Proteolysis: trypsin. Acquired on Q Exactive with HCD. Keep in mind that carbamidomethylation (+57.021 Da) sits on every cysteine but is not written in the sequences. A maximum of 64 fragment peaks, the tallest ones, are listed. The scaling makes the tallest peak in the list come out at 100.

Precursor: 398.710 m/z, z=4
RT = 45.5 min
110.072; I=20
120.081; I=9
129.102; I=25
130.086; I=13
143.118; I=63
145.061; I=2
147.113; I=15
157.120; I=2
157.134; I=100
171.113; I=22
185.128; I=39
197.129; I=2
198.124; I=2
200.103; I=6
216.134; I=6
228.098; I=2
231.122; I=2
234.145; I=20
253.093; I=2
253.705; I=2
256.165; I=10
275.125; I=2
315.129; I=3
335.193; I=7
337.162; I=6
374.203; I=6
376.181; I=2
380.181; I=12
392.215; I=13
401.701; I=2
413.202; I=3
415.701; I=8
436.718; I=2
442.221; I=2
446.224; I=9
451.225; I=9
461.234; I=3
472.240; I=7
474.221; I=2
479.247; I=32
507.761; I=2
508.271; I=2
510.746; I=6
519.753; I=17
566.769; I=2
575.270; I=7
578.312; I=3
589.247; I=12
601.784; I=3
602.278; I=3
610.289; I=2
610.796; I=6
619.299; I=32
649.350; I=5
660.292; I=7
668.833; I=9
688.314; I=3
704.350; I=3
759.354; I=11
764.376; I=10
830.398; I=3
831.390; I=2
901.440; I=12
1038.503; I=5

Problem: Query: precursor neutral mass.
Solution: Take the m/z, subtract 1.00728, multiply what remains by 4, and you get 1590.811 Da.

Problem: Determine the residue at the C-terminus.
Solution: Residue: lysine (K).

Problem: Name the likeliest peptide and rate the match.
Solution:
- ALAVAQHHDAVSGTSK [99%]

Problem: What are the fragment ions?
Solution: 110.07 = H immonium; 129.10 = y1-H2O; 130.09 = y1-NH3; 143.12 = int AV-CO; 145.06 = int SG; 147.11 = y1; 157.13 = a2; 171.11 = int AV; 185.13 = b2; 200.10 = int AQ; 216.13 = y2-H2O; 231.12 = y5-H2O(2+); 234.15 = y2; 253.09 = int HD; 256.17 = b3; 275.13 = int HH; 335.19 = y3; 337.16 = int AQH; 374.20 = y4-H2O; 392.22 = y4; 413.20 = y12(3+); 442.22 = y9-H2O(2+); 446.22 = y13(3+); 451.23 = y9(2+); 461.23 = y5-H2O; 472.24 = b9(2+); 474.22 = int AQHH; 479.25 = y5; 507.76 = b10(2+); 510.75 = y10-H2O(2+); 519.75 = y10(2+); 575.27 = y11-NH3(2+); 578.31 = y6; 610.29 = y12-H2O(2+); 619.30 = y12(2+); 649.35 = y7; 668.83 = y13(2+); 704.35 = y14(2+); 764.38 = y8; 901.44 = y9; 1038.50 = y10

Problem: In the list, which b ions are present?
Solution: b2, b3, b9 and b10.